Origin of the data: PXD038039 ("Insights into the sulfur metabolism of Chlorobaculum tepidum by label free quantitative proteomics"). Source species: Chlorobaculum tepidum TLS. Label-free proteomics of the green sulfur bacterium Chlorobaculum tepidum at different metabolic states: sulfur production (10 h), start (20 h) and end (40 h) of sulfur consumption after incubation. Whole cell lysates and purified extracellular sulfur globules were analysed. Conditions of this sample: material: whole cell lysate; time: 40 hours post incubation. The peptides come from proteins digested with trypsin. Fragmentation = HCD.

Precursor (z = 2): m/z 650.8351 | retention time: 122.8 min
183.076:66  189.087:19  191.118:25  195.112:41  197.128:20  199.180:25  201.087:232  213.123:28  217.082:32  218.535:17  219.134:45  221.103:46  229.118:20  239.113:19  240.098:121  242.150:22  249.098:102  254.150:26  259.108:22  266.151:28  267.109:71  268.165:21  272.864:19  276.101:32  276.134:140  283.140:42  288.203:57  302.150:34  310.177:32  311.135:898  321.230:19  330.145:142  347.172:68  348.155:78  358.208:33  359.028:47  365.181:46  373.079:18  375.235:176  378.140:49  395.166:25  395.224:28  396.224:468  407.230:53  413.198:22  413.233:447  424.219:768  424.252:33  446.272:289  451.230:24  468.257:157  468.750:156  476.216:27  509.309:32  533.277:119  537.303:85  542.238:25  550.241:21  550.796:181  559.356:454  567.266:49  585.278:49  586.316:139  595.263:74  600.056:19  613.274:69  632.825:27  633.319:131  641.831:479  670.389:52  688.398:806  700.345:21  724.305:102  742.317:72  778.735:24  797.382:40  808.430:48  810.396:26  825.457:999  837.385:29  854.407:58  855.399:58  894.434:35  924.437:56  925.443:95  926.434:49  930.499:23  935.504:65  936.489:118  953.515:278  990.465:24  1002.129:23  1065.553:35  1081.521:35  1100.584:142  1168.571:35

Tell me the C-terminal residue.
Arginine [R].

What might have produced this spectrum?
EAFQHELASIR
Conf.: confident

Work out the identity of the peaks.
183.076: b2-H2O
201.087: b2
239.113: internal HE-CO
249.098: internal HE-H2O
267.109: internal HE
276.134: internal FQ
288.203: y2
330.145: b3-H2O
347.172: internal AFQ
348.155: b3
358.208: y3-NH3
375.235: y3
395.166: internal QHE
413.233: y7++
446.272: y4
451.230: internal HELA
468.257: y8-H2O++
468.750: y8-NH3++
476.216: b4
542.238: internal FQHE
550.796: y9++
559.356: y5
585.278: a5
586.316: y10++
595.263: b5-H2O
613.274: b5
641.831: p-H2O++
670.389: y6-H2O
688.398: y6
724.305: b6-H2O
742.317: b6
808.430: y7-NH3
825.457: y7
837.385: b7-H2O
855.399: b7
926.434: b8
935.504: y8-H2O
936.489: y8-NH3
953.515: y8
1100.584: y9

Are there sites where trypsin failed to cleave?
Zero.